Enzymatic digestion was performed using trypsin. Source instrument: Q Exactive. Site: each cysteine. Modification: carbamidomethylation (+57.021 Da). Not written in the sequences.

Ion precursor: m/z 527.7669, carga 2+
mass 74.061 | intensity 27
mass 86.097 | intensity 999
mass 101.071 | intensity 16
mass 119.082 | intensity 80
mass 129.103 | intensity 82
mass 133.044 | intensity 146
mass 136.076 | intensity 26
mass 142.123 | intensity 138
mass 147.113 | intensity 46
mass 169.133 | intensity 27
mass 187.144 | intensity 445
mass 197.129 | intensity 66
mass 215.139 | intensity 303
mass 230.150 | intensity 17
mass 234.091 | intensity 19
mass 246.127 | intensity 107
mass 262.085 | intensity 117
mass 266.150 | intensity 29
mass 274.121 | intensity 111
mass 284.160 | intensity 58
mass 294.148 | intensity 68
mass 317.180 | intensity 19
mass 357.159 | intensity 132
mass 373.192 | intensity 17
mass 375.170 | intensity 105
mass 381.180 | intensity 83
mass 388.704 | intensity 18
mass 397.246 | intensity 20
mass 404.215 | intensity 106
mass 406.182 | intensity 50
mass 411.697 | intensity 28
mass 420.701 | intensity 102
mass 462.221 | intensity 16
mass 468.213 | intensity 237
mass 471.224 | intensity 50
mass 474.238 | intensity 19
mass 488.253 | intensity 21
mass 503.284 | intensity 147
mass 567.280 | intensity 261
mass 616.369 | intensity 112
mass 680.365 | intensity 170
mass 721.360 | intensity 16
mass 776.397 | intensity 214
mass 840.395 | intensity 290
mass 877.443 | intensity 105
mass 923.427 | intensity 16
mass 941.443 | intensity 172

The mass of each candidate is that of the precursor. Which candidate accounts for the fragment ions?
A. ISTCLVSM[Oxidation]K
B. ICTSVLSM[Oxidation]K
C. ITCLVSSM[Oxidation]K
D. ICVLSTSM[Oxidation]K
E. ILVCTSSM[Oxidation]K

Best fit: C
Matched b and y ions stand at 5 for A, 8 for B, 13 for C, 7 for D and 6 for E.

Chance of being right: 0.99
Fragment assignments:
  74.061 T immonium
  86.097 L/I immonium
  129.103 y1-H2O
  133.044 C(cam) immonium
  147.113 y1
  187.144 a2
  197.129 b2-H2O
  215.139 b2
  230.150 y2-CH4SO
  234.091 int. TC-CO
  246.127 int. CL-CO
  262.085 int. TC
  274.121 int. CL
  294.148 y2
  317.180 y3-CH4SO
  357.159 b3-H2O
  373.192 int. CLV
  375.170 b3
  381.180 y3
  388.704 y7-CH4SO^2
  404.215 y4-CH4SO
  411.697 y7-H2O^2
  420.701 y7^2
  462.221 y8-H2O^2
  468.213 y4
  471.224 y8^2
  474.238 int. TCLV
  488.253 b4
  503.284 y5-CH4SO
  567.280 y5
  616.369 y6-CH4SO
  680.365 y6
  776.397 y7-CH4SO
  840.395 y7
  877.443 y8-CH4SO
  923.427 y8-H2O
  941.443 y8